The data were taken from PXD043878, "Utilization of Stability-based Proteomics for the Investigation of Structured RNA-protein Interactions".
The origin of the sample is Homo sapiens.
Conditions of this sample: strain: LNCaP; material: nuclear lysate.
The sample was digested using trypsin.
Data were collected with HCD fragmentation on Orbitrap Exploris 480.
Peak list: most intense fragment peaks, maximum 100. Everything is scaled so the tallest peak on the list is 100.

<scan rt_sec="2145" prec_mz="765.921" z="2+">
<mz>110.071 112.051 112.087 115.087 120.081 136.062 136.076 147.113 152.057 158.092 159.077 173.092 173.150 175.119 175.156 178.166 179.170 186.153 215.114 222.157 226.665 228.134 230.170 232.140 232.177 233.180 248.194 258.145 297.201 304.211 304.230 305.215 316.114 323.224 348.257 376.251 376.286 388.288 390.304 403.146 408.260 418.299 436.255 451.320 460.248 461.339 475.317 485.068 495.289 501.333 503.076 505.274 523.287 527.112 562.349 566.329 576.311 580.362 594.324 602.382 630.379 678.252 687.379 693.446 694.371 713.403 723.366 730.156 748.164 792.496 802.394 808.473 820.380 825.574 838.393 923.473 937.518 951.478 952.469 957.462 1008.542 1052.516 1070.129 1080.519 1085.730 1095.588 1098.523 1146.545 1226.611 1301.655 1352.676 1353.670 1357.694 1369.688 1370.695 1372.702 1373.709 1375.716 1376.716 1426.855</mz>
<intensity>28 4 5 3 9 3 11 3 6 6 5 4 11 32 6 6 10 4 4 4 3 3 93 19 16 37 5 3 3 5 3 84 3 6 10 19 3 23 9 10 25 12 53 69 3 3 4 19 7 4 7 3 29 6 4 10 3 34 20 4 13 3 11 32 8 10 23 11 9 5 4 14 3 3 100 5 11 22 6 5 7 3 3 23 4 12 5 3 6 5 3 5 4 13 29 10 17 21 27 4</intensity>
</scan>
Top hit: [TMTpro]-MSAEDIEK[TMTpro]
Estimated confidence: 0.99
Elemental formula: C53[13C]14H113N11[15N]4O22S
Explained intensity: 44%
Precursor neutral mass: 1529.827 Da
Residues the ladder does not order: none
Fragment annotation: 838.393 b5; 305.215 tag ion; 451.320 y1; 436.255 b1; 580.362 y2; 693.446 y3; 523.287 b2; 408.260 a1; 723.366 b4; 1080.519 b7; 951.478 b6; 594.324 b3; 808.473 y4; 1095.588 y7; 937.518 y5; 403.146 int. SAED; 566.329 a3; 495.289 a2; 562.349 y2-H2O; 316.114 int. AED; 576.311 b3-H2O; 505.274 b2-H2O; 820.380 b5-H2O